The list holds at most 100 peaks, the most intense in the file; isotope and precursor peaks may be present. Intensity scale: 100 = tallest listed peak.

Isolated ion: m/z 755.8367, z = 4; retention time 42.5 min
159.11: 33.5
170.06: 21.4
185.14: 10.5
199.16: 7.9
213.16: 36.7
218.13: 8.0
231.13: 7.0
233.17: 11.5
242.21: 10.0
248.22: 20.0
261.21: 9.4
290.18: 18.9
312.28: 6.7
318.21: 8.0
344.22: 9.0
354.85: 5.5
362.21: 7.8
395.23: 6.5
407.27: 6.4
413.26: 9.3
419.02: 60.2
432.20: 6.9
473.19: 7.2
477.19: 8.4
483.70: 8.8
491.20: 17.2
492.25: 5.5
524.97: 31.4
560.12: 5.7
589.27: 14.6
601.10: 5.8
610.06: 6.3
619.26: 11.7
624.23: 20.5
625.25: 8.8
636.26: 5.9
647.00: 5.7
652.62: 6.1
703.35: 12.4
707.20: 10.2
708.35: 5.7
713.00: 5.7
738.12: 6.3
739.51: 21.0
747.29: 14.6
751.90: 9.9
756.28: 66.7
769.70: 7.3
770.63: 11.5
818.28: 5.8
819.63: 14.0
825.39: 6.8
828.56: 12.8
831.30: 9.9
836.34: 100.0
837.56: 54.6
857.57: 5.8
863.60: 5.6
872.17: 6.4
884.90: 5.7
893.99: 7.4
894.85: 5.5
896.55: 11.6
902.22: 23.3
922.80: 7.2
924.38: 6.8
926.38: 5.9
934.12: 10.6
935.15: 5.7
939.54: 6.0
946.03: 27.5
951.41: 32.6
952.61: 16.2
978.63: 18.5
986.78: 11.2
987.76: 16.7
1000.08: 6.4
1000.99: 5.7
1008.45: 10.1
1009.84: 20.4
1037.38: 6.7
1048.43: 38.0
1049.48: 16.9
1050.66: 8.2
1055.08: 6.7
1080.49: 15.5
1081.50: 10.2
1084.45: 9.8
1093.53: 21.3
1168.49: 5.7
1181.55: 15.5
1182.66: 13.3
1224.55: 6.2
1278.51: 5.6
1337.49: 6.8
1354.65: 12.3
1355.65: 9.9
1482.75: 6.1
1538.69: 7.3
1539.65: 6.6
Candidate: WMNVGHEEEELKPYTEPDPDFNDTK
Posterior probability: 99%
PTMs: none | Molecular formula: C133H190N32O47S | Monoisotopic mass: 3019.3182 Da | Error: -0.2 ppm | Intensity explained: 39% | Cleavages seen: 12 of 24 | From protein: Serine/threonine-protein kinase MARK1 (MARK1, Q9P0L2) | Observed mass: 3019.318 Da
Ion assignments: 248.22 y2, 477.19 y4, 624.23 y5, 836.34 y7, 419.02 y7^2, 951.41 y8, 1048.43 y9, 524.97 y9^2, 589.27 y10^2, 1278.51 y11, 1538.69 y13, 318.21 b2, 432.20 b3, 1354.65 b11, 1482.75 b12, 986.78 b16^2, 231.13 y2-NH3, 818.28 y7-H2O, 707.20 b6-H2O, 1224.55 b10-NH3, 1337.49 b11-NH3, 290.18 a2, 159.11 Imm-W, 625.25 y5 M+1, 952.61 y8 M+1, 1049.48 y9 M+1, 1355.65 b11 M+1, 1539.65 y13 M+1

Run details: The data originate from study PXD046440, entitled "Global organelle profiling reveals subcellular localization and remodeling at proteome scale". Organisms in this study: Homo sapiens and Human coronavirus OC43. The sample: strain: HEK293; material: cells. Proteolytic enzyme: trypsin. The spectra come from Orbitrap Fusion Lumos, and fragmentation was by HCD. Low-resolution MS/MS; allow 0.5 m/z on fragment masses.